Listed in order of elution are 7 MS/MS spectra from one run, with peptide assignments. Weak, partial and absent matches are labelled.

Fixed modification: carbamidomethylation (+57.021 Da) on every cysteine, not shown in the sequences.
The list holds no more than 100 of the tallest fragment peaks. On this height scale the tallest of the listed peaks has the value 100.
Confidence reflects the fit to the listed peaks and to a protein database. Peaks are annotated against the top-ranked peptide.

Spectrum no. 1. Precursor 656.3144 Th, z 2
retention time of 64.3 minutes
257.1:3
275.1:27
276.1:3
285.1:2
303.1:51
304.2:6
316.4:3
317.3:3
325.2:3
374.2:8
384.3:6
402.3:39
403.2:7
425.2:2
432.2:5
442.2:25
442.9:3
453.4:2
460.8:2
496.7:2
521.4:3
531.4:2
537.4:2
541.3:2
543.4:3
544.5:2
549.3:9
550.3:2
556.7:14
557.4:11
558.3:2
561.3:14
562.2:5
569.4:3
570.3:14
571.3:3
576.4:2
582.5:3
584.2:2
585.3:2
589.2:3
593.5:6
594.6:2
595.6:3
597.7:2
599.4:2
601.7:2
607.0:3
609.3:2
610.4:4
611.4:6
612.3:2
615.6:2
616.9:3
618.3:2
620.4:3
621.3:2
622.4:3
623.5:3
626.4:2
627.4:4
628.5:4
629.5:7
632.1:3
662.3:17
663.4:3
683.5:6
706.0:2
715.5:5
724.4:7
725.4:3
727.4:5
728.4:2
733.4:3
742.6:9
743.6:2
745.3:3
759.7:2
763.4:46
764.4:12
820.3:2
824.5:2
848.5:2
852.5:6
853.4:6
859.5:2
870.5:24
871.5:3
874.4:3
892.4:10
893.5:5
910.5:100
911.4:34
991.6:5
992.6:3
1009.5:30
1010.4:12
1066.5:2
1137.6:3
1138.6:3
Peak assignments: {"y4": 432.2, "y5": 561.3, "y6": 662.3, "y7": 763.4, "y8": 910.5, "y9": 1009.5, "b2": 303.1, "b3": 402.3, "b4": 549.3, "b9": 1066.5, "b10": 1137.6, "y5-H2O": 543.4, "y8-H2O": 892.4, "y9-H2O": 991.6, "y10-H2O": 1138.6, "b2-H2O": 285.1, "b3-H2O": 384.3, "b6-H2O": 733.4, "a2": 275.1, "a3": 374.2, "a4": 521.4, "a5": 622.4, "a7": 852.5, "b3 iso1": 403.2, "b4 iso1": 550.3, "y5 iso1": 562.2, "y6 iso1": 663.4, "y7 iso1": 764.4, "y8 iso1": 911.4, "y9-H2O iso1": 992.6, "y9 iso1": 1010.4}
Shortlist:
1. [Delta:H(2)C(2)]-EFVFTTEDAAR, probability 85%

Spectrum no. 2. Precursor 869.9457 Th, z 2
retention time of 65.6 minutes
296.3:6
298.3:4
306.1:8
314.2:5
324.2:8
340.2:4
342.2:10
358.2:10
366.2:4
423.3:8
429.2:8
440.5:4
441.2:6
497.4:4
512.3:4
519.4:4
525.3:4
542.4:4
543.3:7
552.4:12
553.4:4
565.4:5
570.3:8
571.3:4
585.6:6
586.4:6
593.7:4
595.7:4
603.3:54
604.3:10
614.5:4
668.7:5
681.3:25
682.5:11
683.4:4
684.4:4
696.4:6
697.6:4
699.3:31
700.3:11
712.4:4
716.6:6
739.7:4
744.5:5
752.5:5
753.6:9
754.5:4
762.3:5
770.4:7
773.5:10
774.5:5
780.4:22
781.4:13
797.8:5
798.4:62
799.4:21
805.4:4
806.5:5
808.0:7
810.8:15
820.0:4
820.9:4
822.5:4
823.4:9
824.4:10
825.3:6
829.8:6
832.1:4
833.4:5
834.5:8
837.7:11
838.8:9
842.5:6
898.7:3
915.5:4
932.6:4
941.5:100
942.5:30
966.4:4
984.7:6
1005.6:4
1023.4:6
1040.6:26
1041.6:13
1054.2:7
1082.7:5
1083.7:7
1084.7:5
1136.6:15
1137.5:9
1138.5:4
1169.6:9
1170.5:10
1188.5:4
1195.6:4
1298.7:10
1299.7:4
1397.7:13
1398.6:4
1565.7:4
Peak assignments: {"y2": 306.1, "y5": 603.3, "y7": 773.5, "y9": 941.5, "y10": 1040.6, "y11": 1169.6, "y12": 1298.7, "y13": 1397.7, "b2": 342.2, "b3": 441.2, "b4": 570.3, "b5": 699.3, "b6": 798.4, "b10": 1136.6, "b2-H2O": 324.2, "b3-H2O": 423.3, "b4-H2O": 552.4, "b5-H2O": 681.3, "b6-H2O": 780.4, "a2": 314.2, "a4": 542.4, "a6": 770.4, "b4-H2O iso1": 553.4, "y5 iso1": 604.3, "b5-H2O iso1": 682.5, "b5 iso1": 700.3, "y7 iso1": 774.5, "b6-H2O iso1": 781.4, "b6 iso1": 799.4, "y9 iso1": 942.5, "y10 iso1": 1041.6, "b10 iso1": 1137.5, "y12 iso1": 1299.7, "y13 iso1": 1398.6}
Shortlist:
1. [Acetyl]-WLVEEVAPGLPAEMR, probability 80%

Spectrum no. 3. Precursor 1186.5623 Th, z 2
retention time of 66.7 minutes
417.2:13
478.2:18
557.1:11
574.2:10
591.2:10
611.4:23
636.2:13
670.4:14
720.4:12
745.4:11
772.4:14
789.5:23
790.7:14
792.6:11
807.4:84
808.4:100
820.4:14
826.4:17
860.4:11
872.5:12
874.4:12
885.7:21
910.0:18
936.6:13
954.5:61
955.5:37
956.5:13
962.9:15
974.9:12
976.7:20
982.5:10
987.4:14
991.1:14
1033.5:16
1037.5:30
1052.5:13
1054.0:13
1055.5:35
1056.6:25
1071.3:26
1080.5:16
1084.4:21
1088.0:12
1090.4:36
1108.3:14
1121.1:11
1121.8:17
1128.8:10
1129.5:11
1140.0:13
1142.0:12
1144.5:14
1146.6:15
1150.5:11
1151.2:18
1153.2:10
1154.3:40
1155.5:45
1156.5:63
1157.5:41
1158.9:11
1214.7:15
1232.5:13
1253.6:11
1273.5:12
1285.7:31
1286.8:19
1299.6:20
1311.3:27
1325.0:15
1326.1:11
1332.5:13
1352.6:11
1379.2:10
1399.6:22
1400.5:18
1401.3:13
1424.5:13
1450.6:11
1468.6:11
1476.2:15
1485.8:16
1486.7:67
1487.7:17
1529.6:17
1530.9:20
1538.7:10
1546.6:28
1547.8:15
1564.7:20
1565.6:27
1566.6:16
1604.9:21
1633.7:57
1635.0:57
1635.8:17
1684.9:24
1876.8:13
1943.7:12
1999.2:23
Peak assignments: {"y5": 611.4, "y7": 807.4, "y8": 954.5, "y9": 1055.5, "y10": 1156.5, "y11": 1285.7, "y13": 1486.7, "y14": 1633.7, "b4": 478.2, "b13": 1564.7, "y9-H2O": 1037.5, "y14-H2O 2+": 808.4, "y16-NH3": 1876.8, "b6-H2O": 720.4, "b11-NH3": 1299.6, "b13-H2O": 1546.6, "y12 or b12-H2O": 1399.6, "y8 iso1": 955.5, "y9 iso1": 1056.6, "y10 iso1": 1157.5, "y11 iso1": 1286.8, "y13 iso1": 1487.7, "b13-H2O iso1": 1547.8}
Shortlist:
1. FSQDFIFSNETTFPVYTAEK at M+1, probability 99%

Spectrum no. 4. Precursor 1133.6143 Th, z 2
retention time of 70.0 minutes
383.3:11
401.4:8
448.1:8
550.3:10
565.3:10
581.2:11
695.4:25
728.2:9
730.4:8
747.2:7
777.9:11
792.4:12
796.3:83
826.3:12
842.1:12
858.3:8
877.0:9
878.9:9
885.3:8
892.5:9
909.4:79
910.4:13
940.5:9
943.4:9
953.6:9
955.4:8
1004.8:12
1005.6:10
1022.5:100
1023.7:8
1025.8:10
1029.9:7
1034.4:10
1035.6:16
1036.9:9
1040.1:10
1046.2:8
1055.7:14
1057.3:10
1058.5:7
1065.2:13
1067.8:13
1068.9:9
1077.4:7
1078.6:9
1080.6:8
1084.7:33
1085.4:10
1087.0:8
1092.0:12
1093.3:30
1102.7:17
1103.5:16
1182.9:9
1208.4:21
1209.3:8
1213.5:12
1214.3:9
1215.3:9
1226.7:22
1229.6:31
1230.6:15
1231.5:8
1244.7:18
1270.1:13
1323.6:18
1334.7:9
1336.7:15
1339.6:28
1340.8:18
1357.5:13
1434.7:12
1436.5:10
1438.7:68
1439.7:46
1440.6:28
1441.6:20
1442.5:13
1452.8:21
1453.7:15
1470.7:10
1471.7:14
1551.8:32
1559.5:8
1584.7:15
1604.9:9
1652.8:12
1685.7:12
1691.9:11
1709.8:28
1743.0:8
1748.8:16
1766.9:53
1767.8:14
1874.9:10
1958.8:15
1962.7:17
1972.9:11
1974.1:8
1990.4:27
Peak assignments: {"y5": 581.2, "y6": 695.4, "y7": 796.3, "y8": 909.4, "y9": 1022.5, "y12": 1323.6, "y13": 1438.7, "y14": 1551.8, "y15": 1652.8, "y16": 1709.8, "y17": 1766.9, "y18 2+": 940.5, "y20 2+": 1034.4, "b10": 943.4, "b11": 1058.5, "b13": 1244.7, "b15": 1470.7, "b17": 1685.7, "b18": 1743.0, "b20": 1972.9, "y17-H2O": 1748.8, "b14-H2O": 1339.6, "b15-H2O": 1452.8, "y8 iso1": 910.4, "y9 iso1": 1023.7, "b14-H2O iso1": 1340.8, "y13 iso1": 1439.7, "b15-H2O iso1": 1453.7, "y17 iso1": 1767.8}
Shortlist:
1. VVTSLGGTIDDSVLLTNGMVFK, probability 90%

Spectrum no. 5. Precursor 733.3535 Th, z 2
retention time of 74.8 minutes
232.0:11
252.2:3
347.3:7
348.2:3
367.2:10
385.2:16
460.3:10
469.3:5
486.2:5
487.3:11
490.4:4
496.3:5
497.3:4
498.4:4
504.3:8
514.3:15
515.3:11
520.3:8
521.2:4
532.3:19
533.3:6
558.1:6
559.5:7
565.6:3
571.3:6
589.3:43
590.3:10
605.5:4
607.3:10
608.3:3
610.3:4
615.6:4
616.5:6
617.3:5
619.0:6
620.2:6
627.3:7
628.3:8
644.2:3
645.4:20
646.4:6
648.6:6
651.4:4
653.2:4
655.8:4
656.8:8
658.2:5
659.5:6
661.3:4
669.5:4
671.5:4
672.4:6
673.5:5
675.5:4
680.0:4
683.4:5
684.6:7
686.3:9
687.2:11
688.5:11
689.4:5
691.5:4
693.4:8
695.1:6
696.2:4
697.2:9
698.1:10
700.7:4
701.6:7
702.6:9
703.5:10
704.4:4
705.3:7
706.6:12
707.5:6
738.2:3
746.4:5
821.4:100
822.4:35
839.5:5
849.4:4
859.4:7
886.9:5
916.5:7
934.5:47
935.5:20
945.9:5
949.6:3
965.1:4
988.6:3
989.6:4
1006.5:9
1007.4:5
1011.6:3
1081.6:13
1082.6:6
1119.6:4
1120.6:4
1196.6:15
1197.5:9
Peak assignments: {"y3": 347.3, "y4": 460.3, "y5": 589.3, "y7": 821.4, "y8": 934.5, "y9": 1081.6, "y10": 1196.6, "b3": 385.2, "b4": 532.3, "b5": 645.4, "b6": 746.4, "b8": 1006.5, "b9": 1119.6, "y5-H2O": 571.3, "y8-H2O": 916.5, "b2-H2O": 252.2, "b3-H2O": 367.2, "b4-H2O": 514.3, "b5-H2O": 627.3, "b5-NH3": 628.3, "b7-H2O": 859.4, "a4": 504.3, "b4 iso1": 533.3, "y5 iso1": 590.3, "b5 iso1": 646.4, "y7 iso1": 822.4, "y8 iso1": 935.5, "b8 iso1": 1007.4, "y9 iso1": 1082.6, "y10 iso1": 1197.5}
Shortlist:
1. [Acetyl]-LNDFLTMELDGR, probability 80%

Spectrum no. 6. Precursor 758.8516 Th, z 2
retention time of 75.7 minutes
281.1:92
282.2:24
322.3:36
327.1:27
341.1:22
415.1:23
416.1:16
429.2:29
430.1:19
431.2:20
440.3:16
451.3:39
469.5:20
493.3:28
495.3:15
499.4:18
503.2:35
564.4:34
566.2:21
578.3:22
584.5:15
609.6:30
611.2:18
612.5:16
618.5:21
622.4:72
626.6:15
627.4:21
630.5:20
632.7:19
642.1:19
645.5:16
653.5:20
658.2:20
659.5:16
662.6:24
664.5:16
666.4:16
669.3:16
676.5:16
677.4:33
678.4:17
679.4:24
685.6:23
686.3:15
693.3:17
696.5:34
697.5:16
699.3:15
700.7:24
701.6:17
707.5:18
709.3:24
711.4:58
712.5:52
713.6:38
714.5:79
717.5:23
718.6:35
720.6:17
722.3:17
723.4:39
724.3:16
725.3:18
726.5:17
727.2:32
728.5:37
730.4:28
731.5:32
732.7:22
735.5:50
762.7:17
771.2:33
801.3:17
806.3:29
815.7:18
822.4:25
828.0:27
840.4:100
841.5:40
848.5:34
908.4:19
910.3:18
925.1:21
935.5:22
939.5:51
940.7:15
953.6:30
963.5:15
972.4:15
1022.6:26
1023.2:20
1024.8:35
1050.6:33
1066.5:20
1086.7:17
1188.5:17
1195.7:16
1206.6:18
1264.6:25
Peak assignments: no ion series assigned
Shortlist: no peptide assigned

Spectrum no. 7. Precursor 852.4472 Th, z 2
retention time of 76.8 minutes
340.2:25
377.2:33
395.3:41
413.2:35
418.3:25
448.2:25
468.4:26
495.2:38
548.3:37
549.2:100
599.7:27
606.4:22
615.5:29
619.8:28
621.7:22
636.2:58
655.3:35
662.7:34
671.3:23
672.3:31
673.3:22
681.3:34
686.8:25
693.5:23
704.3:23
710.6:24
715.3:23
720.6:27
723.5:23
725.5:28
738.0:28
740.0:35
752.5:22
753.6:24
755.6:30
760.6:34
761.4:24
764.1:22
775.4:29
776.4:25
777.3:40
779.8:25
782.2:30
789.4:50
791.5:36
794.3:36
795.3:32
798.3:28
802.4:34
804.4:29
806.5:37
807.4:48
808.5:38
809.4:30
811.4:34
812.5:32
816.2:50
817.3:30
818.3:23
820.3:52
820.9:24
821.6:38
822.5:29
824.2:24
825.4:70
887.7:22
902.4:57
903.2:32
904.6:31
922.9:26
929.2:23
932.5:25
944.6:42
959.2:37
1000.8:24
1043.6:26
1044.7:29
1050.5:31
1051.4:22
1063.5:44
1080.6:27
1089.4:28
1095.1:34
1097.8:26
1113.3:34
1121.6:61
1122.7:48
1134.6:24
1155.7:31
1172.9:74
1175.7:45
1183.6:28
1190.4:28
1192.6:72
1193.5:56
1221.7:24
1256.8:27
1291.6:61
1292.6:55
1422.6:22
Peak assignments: {"y4": 448.2, "y5": 549.2, "y7": 775.4, "y9": 1050.5, "y10": 1121.6, "y11": 1192.6, "y12": 1291.6, "b3": 413.2, "b10": 1155.7, "b11": 1256.8, "y9 iso1": 1051.4, "y10 iso1": 1122.7, "y11 iso1": 1193.5, "y12 iso1": 1292.6}
Shortlist:
1. [Acetyl]-EQIVAAFQIITGDEK, probability 85%

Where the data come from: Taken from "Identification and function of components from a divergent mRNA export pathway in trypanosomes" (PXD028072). The specimen is from Trypanosoma cruzi Dm28c. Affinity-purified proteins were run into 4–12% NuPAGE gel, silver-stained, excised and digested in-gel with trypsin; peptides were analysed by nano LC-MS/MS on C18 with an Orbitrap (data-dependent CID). Recorded for this sample: strain: Dm28c; genotype: wild type. The proteins underwent trypsin digestion. Mass spectrometer used: LTQ Orbitrap XL ETD. Fragments were measured at unit resolution, so match them within 0.5 m/z.